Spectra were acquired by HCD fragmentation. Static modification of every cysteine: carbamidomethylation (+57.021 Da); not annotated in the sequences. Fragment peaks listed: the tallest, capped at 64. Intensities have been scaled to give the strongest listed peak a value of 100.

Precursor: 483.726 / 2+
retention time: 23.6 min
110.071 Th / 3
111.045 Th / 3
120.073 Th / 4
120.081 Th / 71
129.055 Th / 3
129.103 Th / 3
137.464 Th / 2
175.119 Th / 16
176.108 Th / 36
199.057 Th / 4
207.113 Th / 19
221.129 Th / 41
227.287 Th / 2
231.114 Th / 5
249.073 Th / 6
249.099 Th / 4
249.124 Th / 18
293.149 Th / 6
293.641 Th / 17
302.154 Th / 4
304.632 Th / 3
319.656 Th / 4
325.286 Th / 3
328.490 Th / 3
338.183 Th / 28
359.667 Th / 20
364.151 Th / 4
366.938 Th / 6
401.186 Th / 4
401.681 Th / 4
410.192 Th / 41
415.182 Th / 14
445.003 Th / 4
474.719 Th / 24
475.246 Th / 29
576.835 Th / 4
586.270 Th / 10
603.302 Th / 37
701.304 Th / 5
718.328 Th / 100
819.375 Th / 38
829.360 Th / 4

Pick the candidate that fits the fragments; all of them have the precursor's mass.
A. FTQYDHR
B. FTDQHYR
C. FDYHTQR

B = FTDQHYR. Matched b and y ions stand at 6 for A, 11 for B and 3 for C.

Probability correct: 99%
Fragment annotation: {"175.119": "y(1)", "338.183": "y(2)", "475.246": "y(3)", "603.302": "y(4)", "302.154": "y(4)(2+)", "718.328": "y(5)", "359.667": "y(5)(2+)", "819.375": "y(6)", "410.192": "y(6)(2+)", "249.124": "b(2)", "364.151": "b(3)", "586.270": "y(4)-NH3", "293.641": "y(4)-NH3(2+)", "701.304": "y(5)-NH3", "401.186": "y(6)-H2O(2+)", "401.681": "y(6)-NH3(2+)", "231.114": "b(2)-H2O", "221.129": "a(2)", "474.719": "prec-H2O(2+)", "110.071": "Imm-H", "120.081": "Imm-F"}